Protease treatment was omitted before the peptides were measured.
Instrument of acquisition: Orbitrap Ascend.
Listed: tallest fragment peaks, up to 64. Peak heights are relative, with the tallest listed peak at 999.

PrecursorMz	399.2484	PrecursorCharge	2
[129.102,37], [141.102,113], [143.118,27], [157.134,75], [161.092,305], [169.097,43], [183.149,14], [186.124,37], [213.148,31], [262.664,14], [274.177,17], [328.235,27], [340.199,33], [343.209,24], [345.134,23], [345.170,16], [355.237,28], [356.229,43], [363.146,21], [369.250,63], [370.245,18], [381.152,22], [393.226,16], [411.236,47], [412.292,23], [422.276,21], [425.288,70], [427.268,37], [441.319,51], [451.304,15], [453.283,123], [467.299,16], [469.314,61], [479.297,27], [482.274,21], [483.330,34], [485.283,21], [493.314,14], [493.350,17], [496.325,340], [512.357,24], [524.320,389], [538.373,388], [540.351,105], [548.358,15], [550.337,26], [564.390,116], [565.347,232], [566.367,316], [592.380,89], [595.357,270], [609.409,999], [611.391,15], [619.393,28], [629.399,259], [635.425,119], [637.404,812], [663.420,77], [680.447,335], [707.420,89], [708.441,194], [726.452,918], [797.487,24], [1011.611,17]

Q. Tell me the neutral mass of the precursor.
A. 796.482 Da, the result of (m/z minus 1.00728) times 2.

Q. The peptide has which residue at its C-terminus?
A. The residue is alanine (A).

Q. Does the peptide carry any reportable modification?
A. No.

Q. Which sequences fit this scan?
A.
- APGKGILAA (0.99)

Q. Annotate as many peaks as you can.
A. 141.102 is a2; 161.092 is y2; 169.097 is b2; 186.124 is internal GK; 262.664 is b6++; 274.177 is y3; 340.199 is internal PGKG; 355.237 is internal GILA; 356.229 is internal GKGI; 369.250 is y4-H2O; 393.226 is b5-H2O; 411.236 is b5; 412.292 is internal KGIL; 453.283 is internal PGKGI; 496.325 is a6; 524.320 is b6; 566.367 is internal PGKGIL; 609.409 is a7; 619.393 is b7-H2O; 629.399 is y7; 637.404 is b7; 680.447 is a8; 708.441 is b8; 726.452 is y8; 797.487 is prec